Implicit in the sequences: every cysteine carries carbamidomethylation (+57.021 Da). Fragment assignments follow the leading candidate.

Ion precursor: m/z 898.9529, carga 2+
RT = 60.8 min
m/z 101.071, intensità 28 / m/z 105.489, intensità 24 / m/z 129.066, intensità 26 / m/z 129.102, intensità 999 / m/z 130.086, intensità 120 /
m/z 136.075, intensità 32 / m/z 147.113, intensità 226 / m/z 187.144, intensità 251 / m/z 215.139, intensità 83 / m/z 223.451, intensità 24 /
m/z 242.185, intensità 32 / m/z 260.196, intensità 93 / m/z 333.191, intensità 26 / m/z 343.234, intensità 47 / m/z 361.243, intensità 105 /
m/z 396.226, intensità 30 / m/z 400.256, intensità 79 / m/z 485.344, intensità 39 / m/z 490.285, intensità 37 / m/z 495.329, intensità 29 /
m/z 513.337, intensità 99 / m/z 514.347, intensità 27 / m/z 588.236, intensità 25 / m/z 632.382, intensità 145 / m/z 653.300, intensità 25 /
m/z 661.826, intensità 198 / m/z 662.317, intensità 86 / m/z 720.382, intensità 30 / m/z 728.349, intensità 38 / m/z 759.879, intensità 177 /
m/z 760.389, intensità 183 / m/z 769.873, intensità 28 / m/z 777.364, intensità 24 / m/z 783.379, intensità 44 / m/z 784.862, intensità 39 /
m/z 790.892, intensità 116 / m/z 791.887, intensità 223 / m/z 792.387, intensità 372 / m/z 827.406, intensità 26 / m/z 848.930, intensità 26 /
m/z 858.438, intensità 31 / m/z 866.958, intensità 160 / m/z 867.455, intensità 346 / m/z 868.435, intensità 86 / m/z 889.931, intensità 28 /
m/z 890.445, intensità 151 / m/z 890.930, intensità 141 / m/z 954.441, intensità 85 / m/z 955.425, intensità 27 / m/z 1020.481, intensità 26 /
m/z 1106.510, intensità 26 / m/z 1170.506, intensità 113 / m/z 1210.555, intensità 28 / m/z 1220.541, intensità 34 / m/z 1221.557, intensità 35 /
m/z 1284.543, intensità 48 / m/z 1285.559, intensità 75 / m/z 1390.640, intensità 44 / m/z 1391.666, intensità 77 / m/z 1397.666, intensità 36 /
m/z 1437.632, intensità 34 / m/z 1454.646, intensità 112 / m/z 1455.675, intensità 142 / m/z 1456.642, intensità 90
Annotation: y1 147.113 | y2 260.196 | y3 361.243 | y4 490.285 | y6 720.382 | y8 954.441 | y10 1170.506 | y11 1284.543 | y12 1397.666 | y13 1454.646 | y14 2+ 791.887 | b2 215.139 | b3 343.234 | b4 400.256 | b5 513.337 | y1-H2O 129.102 | y1-NH3 130.086 | y2-H2O 242.185 | y10-CH4SO 1106.510 | y13-NH3 1437.632 | y14-CH4SO 2+ 759.879 | y14-NH3 2+ 783.379 | b5-H2O 495.329 | a2 187.144 | a5 485.344 | precursor-H2O 2+ 889.931 | precursor-NH3 2+ 890.445 | y14 2+ iso1 792.387
What it could be: {"TLKGLNSESM[Oxidation]TEETLK": "99%"}
PTMs: oxidation on M10
Chemical formula: C74H129N19O30S
Theoretical neutral mass: 1795.8873 Da
Mass error: +2.2 ppm
Explained intensity: 60%
Bonds covered: 11 of 15
Species: Homo sapiens
Observed mass: 1795.891 Da
Stretches of unproven order: T1-L2, S7-E8, S9-M10, T11-E12

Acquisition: Taxon: Homo sapiens. The digesting enzyme was trypsin. The peptide ions were fragmented by HCD.